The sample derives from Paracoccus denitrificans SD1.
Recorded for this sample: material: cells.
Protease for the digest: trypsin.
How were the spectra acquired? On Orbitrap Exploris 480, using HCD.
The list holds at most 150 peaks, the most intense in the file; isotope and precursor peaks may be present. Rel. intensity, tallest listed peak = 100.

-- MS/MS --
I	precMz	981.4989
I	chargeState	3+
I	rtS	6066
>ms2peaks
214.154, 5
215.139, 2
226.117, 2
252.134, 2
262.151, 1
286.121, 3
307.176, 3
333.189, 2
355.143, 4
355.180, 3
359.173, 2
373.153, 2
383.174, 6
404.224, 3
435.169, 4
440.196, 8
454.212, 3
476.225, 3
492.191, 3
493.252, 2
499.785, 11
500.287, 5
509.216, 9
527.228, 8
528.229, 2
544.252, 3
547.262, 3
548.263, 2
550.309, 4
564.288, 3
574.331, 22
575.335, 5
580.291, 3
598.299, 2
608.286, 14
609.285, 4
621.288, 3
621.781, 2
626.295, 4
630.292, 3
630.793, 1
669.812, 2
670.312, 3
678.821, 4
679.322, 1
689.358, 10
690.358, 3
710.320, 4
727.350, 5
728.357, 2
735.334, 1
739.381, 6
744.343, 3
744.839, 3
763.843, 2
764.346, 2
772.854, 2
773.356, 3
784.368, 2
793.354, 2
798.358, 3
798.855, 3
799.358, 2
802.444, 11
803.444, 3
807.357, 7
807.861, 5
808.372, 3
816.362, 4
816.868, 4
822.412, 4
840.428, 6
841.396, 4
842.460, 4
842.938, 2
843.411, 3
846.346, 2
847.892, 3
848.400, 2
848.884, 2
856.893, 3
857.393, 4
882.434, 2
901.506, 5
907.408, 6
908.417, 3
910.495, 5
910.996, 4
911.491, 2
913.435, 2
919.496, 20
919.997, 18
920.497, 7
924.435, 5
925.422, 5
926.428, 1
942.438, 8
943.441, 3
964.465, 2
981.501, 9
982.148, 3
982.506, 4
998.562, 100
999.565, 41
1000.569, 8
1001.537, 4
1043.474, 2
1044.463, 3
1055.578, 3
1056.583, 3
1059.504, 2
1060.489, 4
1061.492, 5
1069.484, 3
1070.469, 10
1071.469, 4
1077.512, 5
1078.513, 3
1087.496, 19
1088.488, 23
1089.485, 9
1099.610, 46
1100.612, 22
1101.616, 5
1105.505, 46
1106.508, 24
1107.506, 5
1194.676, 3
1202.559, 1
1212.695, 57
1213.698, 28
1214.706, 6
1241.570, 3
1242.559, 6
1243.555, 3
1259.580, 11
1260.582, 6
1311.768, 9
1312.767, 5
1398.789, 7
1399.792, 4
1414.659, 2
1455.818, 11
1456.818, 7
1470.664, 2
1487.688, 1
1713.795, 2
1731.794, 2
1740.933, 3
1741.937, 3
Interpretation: QIGGHAYGGTYPGPMGSVLTPVLDGLAASR, probability 99%
Monoisotopic mass: 2941.4756 Da
Matched intensity: 83%
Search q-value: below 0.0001
Organism: Paracoccus denitrificans
Fragment matches: 214.15 = a2, 215.14 = internal-LT, 252.13 = internal-PGP, 262.15 = y2, 286.12 = internal-GPM, 333.19 = y3, 373.15 = internal-PMGS, 383.17 = internal-PGPM, 404.22 = y4, 440.20 = internal-PGPMG, 476.23 = b5-NH3, 493.25 = b5, 499.79 = y10^2, 500.29 = y10^2+i, 527.23 = internal-PGPMGS, 528.23 = internal-PGPMGS+i, 544.25 = b11-H2O^2, 547.26 = b6-NH3, 550.31 = y11^2, 564.29 = b6, 574.33 = y6, 575.34 = y6+i, 621.29 = b13-H2O^2, 621.78 = b13-NH3^2, 630.29 = b13^2, 630.79 = b13^2+i, 669.81 = b14-H2O^2, 670.31 = b14-NH3^2, 678.82 = b14^2, 679.32 = b14^2+i, 689.36 = y7, 690.36 = y7+i, 710.32 = b7-NH3, 727.35 = b7, 728.36 = b7+i, 735.33 = b15-H2O^2, 744.34 = b15^2, 744.84 = b15^2+i, 763.84 = b16-H2O^2, 764.35 = b16-H2O^2+i, 772.85 = b16^2, 773.36 = b16^2+i, 784.37 = b8, 802.44 = y8, 803.44 = y8+i, 807.36 = b17-H2O^2, 807.86 = b17-H2O^2+i, 816.36 = b17^2, 816.87 = b17^2+i, 841.40 = b9, 842.46 = y17^2, 856.89 = b18-H2O^2, 857.39 = b18-NH3^2, 901.51 = y9, 910.50 = y19-H2O^2, 911.00 = y19-H2O^2+i, 911.49 = y19-H2O^2+2i, 913.44 = b19-H2O^2, 919.50 = y19^2, 920.00 = y19^2+i, 920.50 = y19^2+2i, 924.44 = b10-H2O, 925.42 = b10-NH3, 926.43 = b10-NH3+i, 942.44 = b10, 943.44 = b10+i, 981.50 = precursor^3, 998.56 = y10, 999.57 = y10+i, 1000.57 = y10+2i, 1077.51 = a11, 1078.51 = a11+i, 1087.50 = b11-H2O, 1088.49 = b11-NH3, 1089.49 = b11-NH3+i, 1099.61 = y11, 1100.61 = y11+i, 1101.62 = y11+2i, 1105.51 = b11, 1106.51 = b11+i, 1107.51 = b11+2i, 1194.68 = y12-H2O, 1202.56 = b12, 1212.70 = y12, 1213.70 = y12+i, 1214.71 = y12+2i, 1241.57 = b13-H2O, 1242.56 = b13-NH3, 1243.56 = b13-NH3+i, 1259.58 = b13, 1260.58 = b13+i, 1311.77 = y13, 1312.77 = y13+i, 1398.79 = y14, 1399.79 = y14+i, 1455.82 = y15, 1456.82 = y15+i, 1487.69 = b15, 1740.93 = y18, 1741.94 = y18+i